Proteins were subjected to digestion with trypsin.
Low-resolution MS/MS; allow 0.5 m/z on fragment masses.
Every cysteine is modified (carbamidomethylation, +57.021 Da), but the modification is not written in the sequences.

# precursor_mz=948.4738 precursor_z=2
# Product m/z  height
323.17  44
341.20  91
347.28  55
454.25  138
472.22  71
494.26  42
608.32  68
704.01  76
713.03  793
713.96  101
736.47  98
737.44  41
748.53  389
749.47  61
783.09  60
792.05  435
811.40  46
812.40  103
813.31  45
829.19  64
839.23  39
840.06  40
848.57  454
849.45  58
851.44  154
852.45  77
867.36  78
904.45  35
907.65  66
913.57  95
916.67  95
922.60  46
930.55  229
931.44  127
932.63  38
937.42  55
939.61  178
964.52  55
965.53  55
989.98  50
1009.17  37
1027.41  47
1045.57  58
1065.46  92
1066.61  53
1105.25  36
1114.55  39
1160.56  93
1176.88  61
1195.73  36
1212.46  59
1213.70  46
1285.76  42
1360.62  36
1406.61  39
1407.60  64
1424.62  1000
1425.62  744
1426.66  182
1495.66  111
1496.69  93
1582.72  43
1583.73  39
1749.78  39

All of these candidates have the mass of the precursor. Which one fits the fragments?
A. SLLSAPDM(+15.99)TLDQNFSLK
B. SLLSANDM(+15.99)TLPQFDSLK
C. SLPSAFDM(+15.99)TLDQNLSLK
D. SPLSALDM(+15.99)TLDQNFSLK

Candidate A. Tally of matched b and y ions: 20 for A, 12 for B, 4 for C and 12 for D.

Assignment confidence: near certain, 99%
Explained peaks: 347.28 (y3+) | 454.25 (b5-H2O+) | 472.22 (b5+) | 494.26 (y4+) | 608.32 (y5+) | 713.03 (y12++) | 736.47 (y6+) | 737.44 (y6+ 13C) | 748.53 (y13++) | 792.05 (y14++) | 848.57 (y15++) | 851.44 (y7+) | 852.45 (y7+ 13C) | 904.45 (a9+) | 939.61 (parent-H2O++) | 964.52 (y8+) | 1027.41 (b10-H2O+) | 1045.57 (b10+) | 1065.46 (y9+) | 1066.61 (y9+ 13C) | 1160.56 (b11+) | 1212.46 (y10+) | 1406.61 (y12-H2O+) | 1407.60 (y12-NH3+) | 1424.62 (y12+) | 1425.62 (y12+ 13C) | 1495.66 (y13+) | 1496.69 (y13+ 13C) | 1582.72 (y14+) | 1583.73 (y14+ 13C) | 1749.78 (b16+)